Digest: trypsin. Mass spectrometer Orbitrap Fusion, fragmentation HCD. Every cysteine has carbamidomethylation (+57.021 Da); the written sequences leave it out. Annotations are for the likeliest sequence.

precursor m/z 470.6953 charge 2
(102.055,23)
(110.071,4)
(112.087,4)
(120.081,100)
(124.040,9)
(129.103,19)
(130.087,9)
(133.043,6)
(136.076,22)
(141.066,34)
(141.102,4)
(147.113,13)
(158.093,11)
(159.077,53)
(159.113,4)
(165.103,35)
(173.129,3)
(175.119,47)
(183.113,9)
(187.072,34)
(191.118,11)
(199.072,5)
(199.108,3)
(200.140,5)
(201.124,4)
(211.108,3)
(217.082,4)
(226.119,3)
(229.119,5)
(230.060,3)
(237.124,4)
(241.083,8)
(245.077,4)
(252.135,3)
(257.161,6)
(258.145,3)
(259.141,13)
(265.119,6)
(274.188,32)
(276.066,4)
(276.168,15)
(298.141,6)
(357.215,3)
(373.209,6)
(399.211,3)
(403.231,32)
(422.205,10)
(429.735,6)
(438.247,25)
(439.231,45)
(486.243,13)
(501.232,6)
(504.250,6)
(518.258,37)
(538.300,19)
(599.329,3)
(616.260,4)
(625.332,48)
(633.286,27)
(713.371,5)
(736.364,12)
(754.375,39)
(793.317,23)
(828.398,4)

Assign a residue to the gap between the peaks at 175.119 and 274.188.
Observed 99.069, residue mass 99.068, matched to valine (V).

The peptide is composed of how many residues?
7 amino acid residues.

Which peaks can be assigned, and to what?
175.119 → y1
274.188 → y2
403.231 → y3
518.258 → y4
633.286 → y5
793.317 → y6
158.093 → y1-NH3
257.161 → y2-NH3
501.232 → y4-NH3
616.260 → y5-NH3
102.055 → imm E
112.087 → imm R-NH3
120.081 → imm F
133.043 → imm C(cam)

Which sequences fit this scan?
FCDN[Deamidated]EVR (99%)

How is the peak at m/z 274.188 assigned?
It is y2 at m/z 274.188: the last 2 residues (VR), charge 1+.